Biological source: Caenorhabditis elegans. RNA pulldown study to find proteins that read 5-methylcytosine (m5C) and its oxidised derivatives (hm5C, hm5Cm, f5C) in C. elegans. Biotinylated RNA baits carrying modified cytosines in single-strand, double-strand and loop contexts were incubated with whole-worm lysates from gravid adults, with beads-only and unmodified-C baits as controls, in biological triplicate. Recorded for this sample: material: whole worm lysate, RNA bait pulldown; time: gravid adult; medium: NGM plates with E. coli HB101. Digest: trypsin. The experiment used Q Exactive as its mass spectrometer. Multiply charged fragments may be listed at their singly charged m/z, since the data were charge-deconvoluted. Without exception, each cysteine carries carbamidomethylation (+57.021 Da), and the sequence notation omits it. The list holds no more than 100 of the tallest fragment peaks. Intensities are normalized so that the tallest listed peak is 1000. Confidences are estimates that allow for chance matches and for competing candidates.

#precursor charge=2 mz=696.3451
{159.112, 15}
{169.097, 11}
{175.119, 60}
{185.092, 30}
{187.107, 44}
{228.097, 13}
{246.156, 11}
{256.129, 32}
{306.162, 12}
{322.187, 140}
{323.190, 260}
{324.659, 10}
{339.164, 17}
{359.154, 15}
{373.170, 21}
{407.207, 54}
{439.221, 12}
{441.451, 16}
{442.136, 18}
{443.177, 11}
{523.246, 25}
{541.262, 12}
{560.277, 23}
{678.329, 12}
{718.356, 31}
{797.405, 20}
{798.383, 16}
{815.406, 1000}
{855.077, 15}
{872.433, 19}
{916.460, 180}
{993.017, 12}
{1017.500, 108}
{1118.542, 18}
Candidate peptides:
1) VSSTTTPPVDTMR - 99%
Precursor mass error: -0.4 ppm
Matched intensity: 70%
Bond coverage: 9 of 12
Protein match: Myb-like protein X (CELE_Y106G6D.3, Q9XX61)
Precursor neutral mass: 1390.676 Da
Peak identities: 159.112 = a2; 169.097 = b2-H2O; 175.119 = y1; 187.107 = b2; 256.129 = b3-H2O; 306.162 = y2; 407.207 = y3; 718.356 = y6; 797.405 = y7-H2O; 798.383 = y7-NH3; 815.406 = y7; 916.460 = y8; 1017.500 = y9; 1118.542 = y10